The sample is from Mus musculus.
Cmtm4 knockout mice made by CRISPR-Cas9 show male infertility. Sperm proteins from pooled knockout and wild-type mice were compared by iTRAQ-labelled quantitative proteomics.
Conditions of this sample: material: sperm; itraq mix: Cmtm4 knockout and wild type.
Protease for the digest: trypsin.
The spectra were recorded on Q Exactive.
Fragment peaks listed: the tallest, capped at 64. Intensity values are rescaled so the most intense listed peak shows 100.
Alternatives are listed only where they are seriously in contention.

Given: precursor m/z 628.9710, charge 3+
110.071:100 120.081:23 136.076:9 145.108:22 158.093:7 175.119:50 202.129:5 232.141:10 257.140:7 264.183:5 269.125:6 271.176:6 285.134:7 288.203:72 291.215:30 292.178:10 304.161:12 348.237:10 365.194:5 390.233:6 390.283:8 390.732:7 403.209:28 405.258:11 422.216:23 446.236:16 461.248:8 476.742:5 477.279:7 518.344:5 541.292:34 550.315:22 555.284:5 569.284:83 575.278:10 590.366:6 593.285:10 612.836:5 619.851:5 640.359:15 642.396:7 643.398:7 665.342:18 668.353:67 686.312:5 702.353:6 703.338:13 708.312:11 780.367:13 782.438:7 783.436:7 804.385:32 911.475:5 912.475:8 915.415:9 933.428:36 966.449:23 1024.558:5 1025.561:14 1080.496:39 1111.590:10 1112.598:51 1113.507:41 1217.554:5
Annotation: 110.07 [imm H], 569.28 [b4], 668.35 [b5], 175.12 [y1], 1080.50 [y9], 933.43 [y8], 541.29 [a4], 804.39 [y7], 403.21 [b6++], 422.22 [b3], 120.08 [imm F], 145.11 [whole tag], 446.24 [y4], 640.36 [a5], 703.34 [y6], 304.16 [y2], 575.28 [y5], 915.42 [y8-H2O], 136.08 [imm Y], 285.13 [int(HF)], 158.09 [y1-NH3], 257.14 [int(HF-CO)], 365.19 [b2], 1217.55 [y10], 202.13 [b1], 686.31 [y6-NH3], 476.74 [b7++]
Shortlist:
1. (itraq4)-GYGFVHFETQEAAER (confidence 99%)
Elemental formula: C82[13C]3H121N22[15N]O26 | Theoretical neutral mass: 1883.8924 Da | Mass error: -0.7 ppm | Share of listed intensity explained: 58% | Backbone bonds with an ion: 13 of 14 | Precursor neutral mass: 1883.891 Da | Order not shown by the fragments: none